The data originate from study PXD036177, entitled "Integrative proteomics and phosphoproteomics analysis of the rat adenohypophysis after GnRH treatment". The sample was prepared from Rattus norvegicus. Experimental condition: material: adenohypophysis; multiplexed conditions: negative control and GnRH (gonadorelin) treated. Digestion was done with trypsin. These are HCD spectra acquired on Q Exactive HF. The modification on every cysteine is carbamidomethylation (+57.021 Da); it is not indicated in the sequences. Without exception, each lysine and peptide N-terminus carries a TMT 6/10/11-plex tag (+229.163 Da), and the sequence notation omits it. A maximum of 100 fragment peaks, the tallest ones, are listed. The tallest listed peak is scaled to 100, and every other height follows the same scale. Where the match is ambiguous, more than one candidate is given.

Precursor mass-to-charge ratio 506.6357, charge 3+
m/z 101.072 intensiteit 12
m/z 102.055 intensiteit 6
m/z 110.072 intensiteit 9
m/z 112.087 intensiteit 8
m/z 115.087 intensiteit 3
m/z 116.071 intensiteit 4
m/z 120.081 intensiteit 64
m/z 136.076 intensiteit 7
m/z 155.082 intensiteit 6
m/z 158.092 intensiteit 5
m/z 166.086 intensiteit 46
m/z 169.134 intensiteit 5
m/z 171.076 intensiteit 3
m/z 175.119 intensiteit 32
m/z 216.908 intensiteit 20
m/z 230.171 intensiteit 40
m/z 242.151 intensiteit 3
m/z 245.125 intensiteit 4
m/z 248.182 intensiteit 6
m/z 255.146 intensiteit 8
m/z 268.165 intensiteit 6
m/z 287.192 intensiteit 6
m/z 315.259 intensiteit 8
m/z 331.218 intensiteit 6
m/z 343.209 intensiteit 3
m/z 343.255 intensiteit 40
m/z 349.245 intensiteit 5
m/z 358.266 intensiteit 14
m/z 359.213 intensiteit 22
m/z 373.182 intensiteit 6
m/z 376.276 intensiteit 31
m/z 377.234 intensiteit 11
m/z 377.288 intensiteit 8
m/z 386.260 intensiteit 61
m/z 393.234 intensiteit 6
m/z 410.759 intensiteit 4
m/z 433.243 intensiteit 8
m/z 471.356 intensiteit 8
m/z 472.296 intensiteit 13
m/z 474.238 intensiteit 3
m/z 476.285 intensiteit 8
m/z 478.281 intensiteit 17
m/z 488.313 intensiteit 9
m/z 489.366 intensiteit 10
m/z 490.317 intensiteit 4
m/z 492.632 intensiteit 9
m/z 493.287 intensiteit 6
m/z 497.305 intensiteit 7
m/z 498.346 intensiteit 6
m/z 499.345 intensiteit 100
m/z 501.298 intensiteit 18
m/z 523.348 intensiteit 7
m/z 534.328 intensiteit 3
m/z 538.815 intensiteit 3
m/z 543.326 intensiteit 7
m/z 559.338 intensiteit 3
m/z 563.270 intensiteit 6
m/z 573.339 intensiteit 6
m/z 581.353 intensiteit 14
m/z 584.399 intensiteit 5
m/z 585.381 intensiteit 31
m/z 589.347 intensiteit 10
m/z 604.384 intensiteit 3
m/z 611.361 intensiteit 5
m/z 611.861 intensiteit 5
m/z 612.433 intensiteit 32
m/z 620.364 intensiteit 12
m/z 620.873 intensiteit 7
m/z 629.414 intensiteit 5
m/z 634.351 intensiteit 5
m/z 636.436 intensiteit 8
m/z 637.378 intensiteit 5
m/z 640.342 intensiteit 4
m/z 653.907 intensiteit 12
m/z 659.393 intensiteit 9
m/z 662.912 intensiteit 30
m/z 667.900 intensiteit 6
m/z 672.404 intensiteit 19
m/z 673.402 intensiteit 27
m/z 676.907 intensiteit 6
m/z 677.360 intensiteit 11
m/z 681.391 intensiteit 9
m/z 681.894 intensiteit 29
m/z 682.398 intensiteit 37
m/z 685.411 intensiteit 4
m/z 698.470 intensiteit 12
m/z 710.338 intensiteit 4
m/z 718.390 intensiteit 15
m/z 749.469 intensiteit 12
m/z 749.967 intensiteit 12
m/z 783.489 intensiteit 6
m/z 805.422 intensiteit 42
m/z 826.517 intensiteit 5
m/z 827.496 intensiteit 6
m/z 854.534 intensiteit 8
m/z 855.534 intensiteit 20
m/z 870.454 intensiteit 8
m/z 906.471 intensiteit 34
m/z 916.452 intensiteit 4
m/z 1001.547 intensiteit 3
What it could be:
1. GVILTSERPGIF	99%
Theoretical neutral mass: 1516.8816 Da; Mass error: +2.4 ppm; Backbone bonds with an ion: 10 of 11; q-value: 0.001; Taxon: Rattus norvegicus; Residues the ladder does not order: P9-G10
Ion assignments:
- b3, 499.345
- imm. F, 120.081
- b2, 386.260
- y1, 166.086
- y7, 805.422
- intact tag, 230.171
- y8, 906.471
- b4, 612.433
- y6, 718.390
- a2, 358.266
- b10²⁺, 620.364
- y5, 589.347
- y4, 433.243
- imm. R-NH3, 112.087
- b8²⁺, 543.326
- b11²⁺, 676.907
- b1, 287.192
- b11-H2O²⁺, 667.900
- internal PGI, 268.165
- imm. E, 102.055
- internal SER, 373.182
- b10-NH3²⁺, 611.861
- b10-H2O²⁺, 611.361
- y9-H2O, 1001.547
- b8-H2O²⁺, 534.328